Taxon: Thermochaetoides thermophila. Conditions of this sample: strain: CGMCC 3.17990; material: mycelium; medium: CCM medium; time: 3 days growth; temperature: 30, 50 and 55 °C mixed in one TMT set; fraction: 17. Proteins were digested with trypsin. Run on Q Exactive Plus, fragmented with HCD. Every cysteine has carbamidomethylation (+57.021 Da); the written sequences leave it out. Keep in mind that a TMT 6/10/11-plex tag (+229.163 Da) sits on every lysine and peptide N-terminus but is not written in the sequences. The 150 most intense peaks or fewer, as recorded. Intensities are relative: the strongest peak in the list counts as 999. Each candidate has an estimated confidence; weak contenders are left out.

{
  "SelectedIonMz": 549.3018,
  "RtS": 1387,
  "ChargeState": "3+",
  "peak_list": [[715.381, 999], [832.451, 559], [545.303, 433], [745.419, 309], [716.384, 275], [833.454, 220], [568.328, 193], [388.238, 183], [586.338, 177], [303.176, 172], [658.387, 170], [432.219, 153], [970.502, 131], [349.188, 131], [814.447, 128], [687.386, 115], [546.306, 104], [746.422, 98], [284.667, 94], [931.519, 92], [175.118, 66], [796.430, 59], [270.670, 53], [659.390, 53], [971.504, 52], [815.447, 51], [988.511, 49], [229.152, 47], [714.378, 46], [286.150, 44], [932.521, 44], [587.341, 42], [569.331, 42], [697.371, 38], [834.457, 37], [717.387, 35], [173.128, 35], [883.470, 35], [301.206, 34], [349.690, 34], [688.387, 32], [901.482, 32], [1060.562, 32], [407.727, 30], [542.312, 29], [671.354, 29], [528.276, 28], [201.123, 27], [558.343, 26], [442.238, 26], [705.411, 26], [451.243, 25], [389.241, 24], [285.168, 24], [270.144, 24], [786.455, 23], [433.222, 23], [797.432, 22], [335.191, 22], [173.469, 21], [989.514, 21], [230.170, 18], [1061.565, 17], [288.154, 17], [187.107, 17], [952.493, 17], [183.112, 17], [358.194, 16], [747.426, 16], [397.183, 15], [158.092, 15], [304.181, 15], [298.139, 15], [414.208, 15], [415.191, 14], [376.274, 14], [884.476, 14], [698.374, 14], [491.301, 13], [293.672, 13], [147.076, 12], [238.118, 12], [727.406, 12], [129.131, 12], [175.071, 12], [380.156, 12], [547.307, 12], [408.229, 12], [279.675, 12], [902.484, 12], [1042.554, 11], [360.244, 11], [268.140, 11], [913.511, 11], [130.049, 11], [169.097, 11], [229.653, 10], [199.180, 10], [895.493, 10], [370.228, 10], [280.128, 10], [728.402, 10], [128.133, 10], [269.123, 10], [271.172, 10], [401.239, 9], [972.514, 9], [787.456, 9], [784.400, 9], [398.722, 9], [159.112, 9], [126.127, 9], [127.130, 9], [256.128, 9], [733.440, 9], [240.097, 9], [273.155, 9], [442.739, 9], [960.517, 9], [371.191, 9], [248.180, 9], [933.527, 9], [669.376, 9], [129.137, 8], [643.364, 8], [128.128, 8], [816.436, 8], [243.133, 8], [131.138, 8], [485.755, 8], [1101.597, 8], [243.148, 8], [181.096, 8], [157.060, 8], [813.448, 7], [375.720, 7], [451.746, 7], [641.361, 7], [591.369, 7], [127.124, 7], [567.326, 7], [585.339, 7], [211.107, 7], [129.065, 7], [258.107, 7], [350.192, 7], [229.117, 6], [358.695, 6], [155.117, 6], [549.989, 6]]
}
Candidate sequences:
* ASPTEVSSILEQR	99%
Mods: only the fixed ones | Monoisotopic mass: 1644.8886 Da | Mass error: -3.0 ppm | Intensity explained: 85% | Bond coverage: 11 of 12 | Protein: ATP synthase subunit alpha (CTHT_0073120, G0SHR7)
Peak identities: y1 at 175.118, y2 at 303.176, y3 at 432.219, y4 at 545.303, y4++ at 273.155, y5 at 658.387, y6 at 745.419, y7 at 832.451, y8 at 931.519, y9 at 1060.562, b1 at 301.206, b2 at 388.238, b4 at 586.338, b5 at 715.381, b6 at 814.447, b7 at 901.482, b8 at 988.511, b9 at 1101.597, y1-NH3 at 158.092, y2-H2O at 285.168, y2-NH3 at 286.150, y3-H2O at 414.208, y3-NH3 at 415.191, y4-NH3 at 528.276, y5-NH3 at 641.361, y6-H2O at 727.406, y7-H2O++ at 407.727, y8-H2O at 913.511, y9-H2O at 1042.554, b2-H2O at 370.228, b4-H2O at 568.328, b5-H2O at 697.371, b7-H2O at 883.470, b8-H2O at 970.502, a2 at 360.244, a4 at 558.343, a5 at 687.386, a6 at 786.455, a8 at 960.517, int SS-CO at 147.076, int SS-H2O at 157.060, int VS-CO at 159.112, int VS-H2O at 169.097, int SI-CO at 173.128, int SS at 175.071, int SI-H2O at 183.112, int VS at 187.107, int SI at 201.123, int EV-H2O at 211.107, int EV at 229.117, int EQ-H2O at 240.097, int LE at 243.133, int EQ at 258.107, int SSI-H2O at 270.144, int SSI at 288.154, int LEQ at 371.191, int SSIL at 401.239, whole tag at 230.170, reporter ion at 126.127, reporter ion at 127.124, reporter ion at 127.130, reporter ion at 128.128, reporter ion at 128.133, reporter ion at 129.131, reporter ion at 129.137, reporter ion at 131.138, y2 iso1 at 304.181, b2 iso1 at 389.241, y7-H2O++ iso1 at 408.229, y3 iso1 at 433.222, y4 iso1 at 546.306, y4 iso2 at 547.307, b4-H2O iso1 at 569.331, b4 iso1 at 587.341, y5 iso1 at 659.390, a5 iso1 at 688.387, b5-H2O iso1 at 698.374, b5 iso1 at 716.384, b5 iso2 at 717.387, y6 iso1 at 746.422, y6 iso2 at 747.426, a6 iso1 at 787.456, b6 iso1 at 815.447, y7 iso1 at 833.454, y7 iso2 at 834.457, b7-H2O iso1 at 884.476, b7 iso1 at 902.484, y8 iso1 at 932.521, y8 iso2 at 933.527, b8-H2O iso1 at 971.504, b8-H2O iso2 at 972.514, b8 iso1 at 989.514, y9 iso1 at 1061.565